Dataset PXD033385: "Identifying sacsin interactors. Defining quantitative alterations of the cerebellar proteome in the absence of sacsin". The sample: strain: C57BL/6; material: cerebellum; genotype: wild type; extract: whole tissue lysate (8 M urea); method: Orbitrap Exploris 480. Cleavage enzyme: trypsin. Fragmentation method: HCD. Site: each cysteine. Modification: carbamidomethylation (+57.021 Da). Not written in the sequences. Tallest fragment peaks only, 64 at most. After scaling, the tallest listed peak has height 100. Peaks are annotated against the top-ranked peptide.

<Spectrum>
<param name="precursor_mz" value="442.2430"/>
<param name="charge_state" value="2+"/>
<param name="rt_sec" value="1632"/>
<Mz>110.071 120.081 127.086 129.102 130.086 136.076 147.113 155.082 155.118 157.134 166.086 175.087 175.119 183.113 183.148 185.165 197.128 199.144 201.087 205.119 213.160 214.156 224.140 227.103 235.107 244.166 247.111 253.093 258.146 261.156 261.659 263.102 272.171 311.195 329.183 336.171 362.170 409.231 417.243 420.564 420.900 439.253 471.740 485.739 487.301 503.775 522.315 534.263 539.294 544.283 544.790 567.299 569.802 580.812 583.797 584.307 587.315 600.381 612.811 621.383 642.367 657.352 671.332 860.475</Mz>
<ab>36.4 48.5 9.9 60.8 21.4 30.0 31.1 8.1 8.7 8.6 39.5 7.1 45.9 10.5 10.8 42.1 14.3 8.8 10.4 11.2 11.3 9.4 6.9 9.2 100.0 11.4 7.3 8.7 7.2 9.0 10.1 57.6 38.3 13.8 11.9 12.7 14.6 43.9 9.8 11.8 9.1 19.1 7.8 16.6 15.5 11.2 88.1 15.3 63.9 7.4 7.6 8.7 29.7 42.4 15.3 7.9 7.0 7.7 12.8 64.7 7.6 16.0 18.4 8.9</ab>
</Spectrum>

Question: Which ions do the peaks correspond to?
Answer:
175.12,y1 +R
272.17,y2 +P
409.23,y3 +H
522.32,y4 +L
261.66,y4++
621.38,y5 +V
311.20,y5++
263.10,b2 +DF
362.17,b3 +V
235.11,a2
185.17,internal-VL-CO
213.16,internal-VL
110.07,imm H
120.08,imm F

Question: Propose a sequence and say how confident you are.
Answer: DFVLHPR - 98%

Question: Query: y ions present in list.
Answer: y1, y2, y3, y4 and y5.

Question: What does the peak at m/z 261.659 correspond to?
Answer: Peak m/z 261.659 -> y4++: the last 4 residues (LHPR), charge 2+.